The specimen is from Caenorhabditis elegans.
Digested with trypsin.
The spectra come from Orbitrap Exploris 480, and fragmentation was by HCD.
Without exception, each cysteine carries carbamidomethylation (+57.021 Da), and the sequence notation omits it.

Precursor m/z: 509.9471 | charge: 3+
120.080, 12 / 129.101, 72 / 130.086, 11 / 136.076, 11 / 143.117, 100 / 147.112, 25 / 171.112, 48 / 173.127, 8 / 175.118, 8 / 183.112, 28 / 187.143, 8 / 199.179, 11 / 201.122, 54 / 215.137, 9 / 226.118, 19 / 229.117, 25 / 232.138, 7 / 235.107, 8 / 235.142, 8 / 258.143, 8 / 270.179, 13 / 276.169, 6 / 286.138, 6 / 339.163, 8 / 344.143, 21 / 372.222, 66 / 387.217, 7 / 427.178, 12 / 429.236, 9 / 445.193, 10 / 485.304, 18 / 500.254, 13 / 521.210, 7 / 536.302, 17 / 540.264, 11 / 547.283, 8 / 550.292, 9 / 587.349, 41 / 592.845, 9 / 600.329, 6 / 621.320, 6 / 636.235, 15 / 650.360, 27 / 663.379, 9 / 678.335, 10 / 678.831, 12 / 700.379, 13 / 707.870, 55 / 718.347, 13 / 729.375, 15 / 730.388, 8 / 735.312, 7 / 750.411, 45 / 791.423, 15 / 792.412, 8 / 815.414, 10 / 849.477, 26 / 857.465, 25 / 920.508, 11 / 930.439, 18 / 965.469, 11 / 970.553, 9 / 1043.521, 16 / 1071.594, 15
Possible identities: {"LDDITLKEDIPQK": "secure, 99%"}
PTMs: none
Molecular formula: C67H114N16O24
Monoisotopic mass: 1526.8192 Da
Mass error: +0.2 ppm
Intensity explained: 44%
Bond coverage: 11 of 12
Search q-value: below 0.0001
Protein: Rad21_Rec8 domain-containing protein (coh-1, A0A131MBD0)
Residues: 136-148
Taxon: Caenorhabditis elegans
Neutral mass: 1526.819 Da
Residues the ladder does not order: P11-Q12
Matched peaks:
ion	m/z
y1-H2O	129.101
y1-NH3	130.086
y1	147.112
a2	201.122
b2	229.117
y2-NH3	258.143
b3	344.143
y3	372.222
y7^2+	429.236
internal DDIT	445.193
y4	485.304
y9^2+	536.302
b5-H2O	540.264
y10^2+	592.845
y5	600.329
y11^2+	650.360
y12^2+	707.870
y6	729.375
y7	857.465
y8	970.553
b9	1043.521
y9	1071.594